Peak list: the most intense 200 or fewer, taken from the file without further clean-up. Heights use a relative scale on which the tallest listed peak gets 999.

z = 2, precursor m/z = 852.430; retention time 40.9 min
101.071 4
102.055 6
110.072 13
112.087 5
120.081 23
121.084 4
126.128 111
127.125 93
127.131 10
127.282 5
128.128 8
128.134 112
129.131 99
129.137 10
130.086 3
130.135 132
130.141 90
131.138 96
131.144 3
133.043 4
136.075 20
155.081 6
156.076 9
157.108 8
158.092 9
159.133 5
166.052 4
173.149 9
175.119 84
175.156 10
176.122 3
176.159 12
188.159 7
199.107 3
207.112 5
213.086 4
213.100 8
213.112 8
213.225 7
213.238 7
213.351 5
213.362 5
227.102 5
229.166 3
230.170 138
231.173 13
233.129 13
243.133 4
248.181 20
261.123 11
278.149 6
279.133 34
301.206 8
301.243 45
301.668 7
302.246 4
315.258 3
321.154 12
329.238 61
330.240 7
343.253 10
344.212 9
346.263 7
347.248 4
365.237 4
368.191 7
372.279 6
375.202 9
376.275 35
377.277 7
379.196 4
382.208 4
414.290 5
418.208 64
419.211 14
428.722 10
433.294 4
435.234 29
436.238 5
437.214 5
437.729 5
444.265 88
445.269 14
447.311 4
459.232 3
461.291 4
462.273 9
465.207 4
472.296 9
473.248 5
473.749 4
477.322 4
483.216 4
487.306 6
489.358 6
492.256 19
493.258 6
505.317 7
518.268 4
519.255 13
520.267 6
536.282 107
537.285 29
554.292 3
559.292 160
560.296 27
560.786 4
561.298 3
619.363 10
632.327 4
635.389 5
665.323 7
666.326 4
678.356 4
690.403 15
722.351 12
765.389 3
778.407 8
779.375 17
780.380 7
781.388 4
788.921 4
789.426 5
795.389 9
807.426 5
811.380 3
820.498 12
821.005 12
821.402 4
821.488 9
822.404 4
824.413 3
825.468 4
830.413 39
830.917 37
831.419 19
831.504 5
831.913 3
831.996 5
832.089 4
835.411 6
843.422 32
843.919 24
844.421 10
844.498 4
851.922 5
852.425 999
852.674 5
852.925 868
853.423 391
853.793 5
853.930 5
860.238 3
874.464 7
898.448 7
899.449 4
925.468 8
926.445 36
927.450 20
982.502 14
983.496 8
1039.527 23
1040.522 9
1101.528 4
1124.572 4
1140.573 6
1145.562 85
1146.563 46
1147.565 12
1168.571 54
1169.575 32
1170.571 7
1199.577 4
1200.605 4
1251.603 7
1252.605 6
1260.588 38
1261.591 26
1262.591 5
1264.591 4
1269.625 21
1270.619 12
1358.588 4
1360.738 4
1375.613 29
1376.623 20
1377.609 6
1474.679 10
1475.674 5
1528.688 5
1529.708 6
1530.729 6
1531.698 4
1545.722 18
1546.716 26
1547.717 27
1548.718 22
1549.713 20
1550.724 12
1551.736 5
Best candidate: (+229.16)-VN(+0.98)DYGFIETPYR
Confidence: almost certain, 99%
Close rivals: none in contention
Mods: a TMT 6/10/11-plex tag on the N-terminus and deamidation on N2
Chemical formula: C76[13C]4H115N16[15N]O24
Precursor neutral mass: 1702.845 Da
Residues the ladder does not order: P10-Y11
Identified fragments: 102.055 immonium E | 112.087 immonium R-NH3 | 120.081 immonium F | 121.084 immonium F M+1 | 126.128 tag reporter | 127.125 tag reporter | 127.131 tag reporter | 128.128 tag reporter | 128.134 tag reporter | 129.131 tag reporter | 129.137 tag reporter | 130.135 tag reporter | 130.141 tag reporter | 131.138 tag reporter | 131.144 tag reporter | 136.075 immonium Y | 157.108 y1-H2O | 158.092 y1-NH3 | 175.119 y1 | 176.122 y1 M+1 | 199.107 int TP | 230.170 whole tag | 231.173 whole tag M+1 | 233.129 int PY-CO | 243.133 int IE | 261.123 int PY | 301.243 a1 | 302.246 a1 M+1 | 321.154 y2-NH3 | 329.238 b1 | 330.240 b1 M+1 | 418.208 y3-NH3 | 419.211 y3-NH3 M+1 | 435.234 y3 | 436.238 y3 M+1 | 444.265 b2 | 445.269 b2 M+1 | 518.268 y4-H2O | 519.255 y4-NH3 | 536.282 y4 | 537.285 y4 M+1 | 559.292 b3 | 560.296 b3 M+1 | 561.298 b3 M+2 | 665.323 y5 | 666.326 y5 M+1 | 722.351 b4 | 778.407 y6 | 779.375 b5 | 780.380 b5 M+1 | 781.388 b5 M+2 | 843.422 prec-H2O(2+) | 843.919 prec-H2O(2+) M+1 | 844.421 prec-H2O(2+) M+2 | 852.425 prec(2+) | 852.925 prec(2+) M+1 | 853.423 prec(2+) M+2 | 853.930 prec(2+) M+3 | 898.448 a6 | 899.449 a6 M+1 | 925.468 y7 | 926.445 b6 | 927.450 b6 M+1 | 982.502 y8 | 1039.527 b7 | 1040.522 b7 M+1 | 1140.573 a8 | 1145.562 y9 | 1146.563 y9 M+1 | 1147.565 y9 M+2 | 1168.571 b8 | 1169.575 b8 M+1 | 1170.571 b8 M+2 | 1251.603 b9-H2O | 1252.605 b9-H2O M+1 | 1260.588 y10 | 1261.591 y10 M+1 | 1262.591 y10 M+2 | 1269.625 b9 | 1270.619 b9 M+1 | 1358.588 y11-NH3 | 1375.613 y11 | 1376.623 y11 M+1

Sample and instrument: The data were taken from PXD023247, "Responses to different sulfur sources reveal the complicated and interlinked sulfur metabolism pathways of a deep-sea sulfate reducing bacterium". The sample comes from Oceanidesulfovibrio marinus. Conditions of this sample: run type: fraction series; strain: CS1; material: cells. Protease used: trypsin. Mass spectrometer Q Exactive Plus, fragmentation HCD.